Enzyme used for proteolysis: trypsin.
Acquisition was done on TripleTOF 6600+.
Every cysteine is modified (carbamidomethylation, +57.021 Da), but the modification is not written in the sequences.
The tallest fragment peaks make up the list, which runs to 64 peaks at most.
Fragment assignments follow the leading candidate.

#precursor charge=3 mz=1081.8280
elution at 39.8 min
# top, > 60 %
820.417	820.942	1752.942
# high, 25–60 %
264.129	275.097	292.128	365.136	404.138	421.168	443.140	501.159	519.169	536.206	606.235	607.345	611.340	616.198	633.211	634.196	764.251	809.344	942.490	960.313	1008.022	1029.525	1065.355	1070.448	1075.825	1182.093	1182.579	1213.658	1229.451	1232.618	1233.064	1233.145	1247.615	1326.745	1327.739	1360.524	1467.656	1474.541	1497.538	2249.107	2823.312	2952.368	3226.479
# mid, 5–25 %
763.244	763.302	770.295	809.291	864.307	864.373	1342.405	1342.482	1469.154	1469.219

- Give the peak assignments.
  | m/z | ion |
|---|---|
| 820.417 | y14^2 |
| 1752.942 | y15 |
| 1075.825 | parent-H2O^3 |
| 1182.093 | y20^2 |
| 2952.368 | y25 |
| 292.128 | b2 |
| 634.196 | b5-NH3 |
| 421.168 | b3 |
| 633.211 | b5-H2O |
| 1029.525 | y8 |
| 1360.524 | b11 |
| 1474.541 | b12-NH3 |
| 2249.107 | y19 |
| 264.129 | a2 |
| 275.097 | b2-NH3 |
| 404.138 | b3-NH3 |
| 519.169 | b4-NH3 |
| 536.206 | b4 |
| 611.340 | internal-PTDIAL |
| 942.490 | y16^2 |
| 1008.022 | y17^2 |
| 1065.355 | b9-NH3 |
| 1213.658 | y10 |
| 1229.451 | b10 |
| 1232.618 | y21^2 |
| 1326.745 | y11 |
| 1467.656 | y25-H2O^2 |
| 2823.312 | y24 |
| 1342.482 | b11-H2O |
| 763.244 | b6-NH3 |

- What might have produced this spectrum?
  QYEDDETNSFMMLPTDIALKEESYFVK
Confidence in the match: 0.99

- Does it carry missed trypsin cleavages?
  1; cleavage was missed after K20.

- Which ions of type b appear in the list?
  b2, b3, b4, b10 and b11.

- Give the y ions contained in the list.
  y8, y10, y11, y14, y15, y16, y17, y19, y20, y21, y24 and y25.

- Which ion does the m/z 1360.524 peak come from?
  Identity of m/z 1360.524: b11 - the first 11 residues (QYEDDETNSFM), charge 1+.